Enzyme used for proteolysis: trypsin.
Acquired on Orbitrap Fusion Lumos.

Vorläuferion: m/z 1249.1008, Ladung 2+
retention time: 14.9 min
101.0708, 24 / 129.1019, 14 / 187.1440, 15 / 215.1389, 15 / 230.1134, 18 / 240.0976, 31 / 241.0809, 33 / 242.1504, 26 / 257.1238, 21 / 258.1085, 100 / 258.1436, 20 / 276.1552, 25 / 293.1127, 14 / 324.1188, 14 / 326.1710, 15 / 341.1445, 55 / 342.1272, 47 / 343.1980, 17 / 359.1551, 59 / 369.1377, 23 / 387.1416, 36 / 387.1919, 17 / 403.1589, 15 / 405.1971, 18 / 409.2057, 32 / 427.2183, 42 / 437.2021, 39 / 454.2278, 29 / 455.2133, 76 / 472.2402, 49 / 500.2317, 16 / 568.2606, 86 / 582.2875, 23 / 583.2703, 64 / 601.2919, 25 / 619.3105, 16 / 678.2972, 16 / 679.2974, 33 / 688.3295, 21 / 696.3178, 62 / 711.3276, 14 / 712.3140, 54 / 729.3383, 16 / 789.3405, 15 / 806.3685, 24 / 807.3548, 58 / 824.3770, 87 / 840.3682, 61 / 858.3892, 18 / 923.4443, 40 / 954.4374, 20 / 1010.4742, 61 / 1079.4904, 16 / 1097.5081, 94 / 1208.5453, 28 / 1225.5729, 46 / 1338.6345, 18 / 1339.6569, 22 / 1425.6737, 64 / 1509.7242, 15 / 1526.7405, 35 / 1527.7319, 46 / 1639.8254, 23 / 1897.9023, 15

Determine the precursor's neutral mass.
Mass (neutral) 2496.187 Da, computed as (m/z − 1.00728) × 2.

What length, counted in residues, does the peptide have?
Number of residues: 21.

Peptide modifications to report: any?
Modifications to report: none.

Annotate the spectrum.
a1 101.0708; y1-H2O 129.1019; int. TL-CO 187.1440; int. TL 215.1389; a2 230.1134; b2-H2O 240.0976; b2-NH3 241.0809; int. LQ 242.1504; int. QQ 257.1238; b2 258.1085; y2-H2O 258.1436; y2 276.1552; int. YE 293.1127; b3-H2O 341.1445; b3-NH3 342.1272; int. TLQ 343.1980; b3 359.1551; y3-H2O 387.1919; y3 405.1971; b4-H2O 454.2278; b4-NH3 455.2133; b4 472.2402; int. LQEE 500.2317; y4 568.2606; b5-H2O 582.2875; b5-NH3 583.2703; y5-NH3 679.2974; y5 696.3178; b6-H2O 711.3276; b6-NH3 712.3140; b6 729.3383; y6-H2O 806.3685; y6-NH3 807.3548; y6 824.3770; b7-H2O 840.3682; b7 858.3892; y7 923.4443; b8-NH3 954.4374; y8 1010.4742; y9-H2O 1079.4904; y9 1097.5081; y10-NH3 1208.5453; y10 1225.5729; y12 1425.6737; y13 1526.7405; y13 M+1 1527.7319; y14 1639.8254; y16 1897.9023

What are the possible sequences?
QETLQEEITSLQSSVQQYEEK
Posterior probability: 99%

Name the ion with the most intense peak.
The peak at m/z 258.1085 is b2: the first 2 residues (QE), charge 1+.